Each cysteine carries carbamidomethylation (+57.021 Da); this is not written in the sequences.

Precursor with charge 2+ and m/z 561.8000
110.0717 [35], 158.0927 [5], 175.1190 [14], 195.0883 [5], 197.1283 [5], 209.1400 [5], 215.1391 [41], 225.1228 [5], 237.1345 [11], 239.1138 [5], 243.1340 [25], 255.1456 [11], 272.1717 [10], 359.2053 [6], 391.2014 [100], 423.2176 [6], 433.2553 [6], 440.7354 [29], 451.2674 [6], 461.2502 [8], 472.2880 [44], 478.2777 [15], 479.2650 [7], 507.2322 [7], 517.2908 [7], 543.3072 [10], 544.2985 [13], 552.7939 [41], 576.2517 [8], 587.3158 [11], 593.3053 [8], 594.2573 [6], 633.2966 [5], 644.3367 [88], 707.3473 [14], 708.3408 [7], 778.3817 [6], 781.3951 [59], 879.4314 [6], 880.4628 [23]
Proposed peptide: EIVHGDLSPR (prob. 99%)
Mods: none | Molecular formula: C48H79N15O16 | Share of listed intensity explained: 83% | Bond coverage: 8 of 9 | Protein match: Mitotic checkpoint serine/threonine-protein kinase BUB1 beta (BUB1B, O60566) | Position in protein: 877-886 | Neutral mass: 1121.585 Da | Order not fixed by the main ion series: E1-I2
Assignments: 175.1190 [y1], 272.1717 [y2], 359.2053 [y3], 472.2880 [y4], 587.3158 [y5], 644.3367 [y6], 781.3951 [y7], 391.2014 [y7++], 880.4628 [y8], 440.7354 [y8++], 243.1340 [b2], 479.2650 [b4], 158.0927 [y1-NH3], 255.1456 [y2-NH3], 225.1228 [b2-H2O], 461.2502 [b4-H2O], 633.2966 [b6-H2O], 215.1391 [a2], 451.2674 [a4], 552.7939 [prec-H2O++], 195.0883 [internal-HG], 209.1400 [internal-VH-CO], 237.1345 [internal-VH], 110.0717 [immonium H]

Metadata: Source organism: Homo sapiens. The peptide ions were fragmented by HCD.